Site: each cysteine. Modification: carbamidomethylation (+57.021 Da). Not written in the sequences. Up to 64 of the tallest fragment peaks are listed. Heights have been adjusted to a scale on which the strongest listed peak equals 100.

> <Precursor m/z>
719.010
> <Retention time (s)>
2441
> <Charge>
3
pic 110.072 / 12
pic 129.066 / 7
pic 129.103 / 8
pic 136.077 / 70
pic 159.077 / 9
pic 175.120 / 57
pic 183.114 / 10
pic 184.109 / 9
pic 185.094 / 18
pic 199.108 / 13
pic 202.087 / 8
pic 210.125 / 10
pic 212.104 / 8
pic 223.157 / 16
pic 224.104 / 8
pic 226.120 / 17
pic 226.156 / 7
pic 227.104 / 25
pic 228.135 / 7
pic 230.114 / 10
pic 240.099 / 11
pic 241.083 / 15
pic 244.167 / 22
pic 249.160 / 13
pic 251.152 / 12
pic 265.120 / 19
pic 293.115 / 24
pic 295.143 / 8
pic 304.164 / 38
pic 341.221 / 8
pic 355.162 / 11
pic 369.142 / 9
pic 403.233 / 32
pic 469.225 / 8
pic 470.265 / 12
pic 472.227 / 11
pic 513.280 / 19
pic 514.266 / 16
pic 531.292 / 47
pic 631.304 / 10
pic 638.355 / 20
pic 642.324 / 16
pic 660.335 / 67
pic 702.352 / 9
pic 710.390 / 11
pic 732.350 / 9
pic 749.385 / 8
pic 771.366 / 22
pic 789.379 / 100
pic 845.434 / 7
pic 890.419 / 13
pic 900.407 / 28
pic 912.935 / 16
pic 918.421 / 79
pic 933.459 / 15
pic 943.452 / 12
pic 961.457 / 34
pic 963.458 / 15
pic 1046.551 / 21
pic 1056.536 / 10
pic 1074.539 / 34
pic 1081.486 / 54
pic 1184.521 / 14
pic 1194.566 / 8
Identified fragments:
mz,ion
175.12,y1
304.16,y2
403.23,y3
531.29,y4
660.34,y5
789.38,y6
918.42,y7
1081.49,y8
1194.57,y9
912.94,y16²⁺
963.46,y17²⁺
129.07,b2
230.11,b3
702.35,b8
890.42,b10
961.46,b11
1074.54,b12
513.28,y4-H2O
514.27,y4-NH3
642.32,y5-H2O
771.37,y6-H2O
900.41,y7-H2O
212.10,b3-H2O
943.45,b11-H2O
472.23,b11-H2O²⁺
1056.54,b12-H2O
933.46,a11
1046.55,a12
159.08,int GT
228.14,int QV
265.12,int YE-CO
293.12,int YE
136.08,Y immonium
Possible sequences:
* AGTTGSARGMALYEEEQVER, probability 0.99
Modified residues: none | Molecular formula: C88H143N27O34S | Protein: Rabphilin-3A (RPH3A, Q9Y2J0) | Protein positions: 525-544 | Organism: Homo sapiens | Precursor neutral mass: 2154.008 Da | Stretches of unproven order: A1-G2, G5-R8, G9-M10

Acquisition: In terms of species, the sample is from Homo sapiens. Digested with trypsin. Fragmentation by HCD.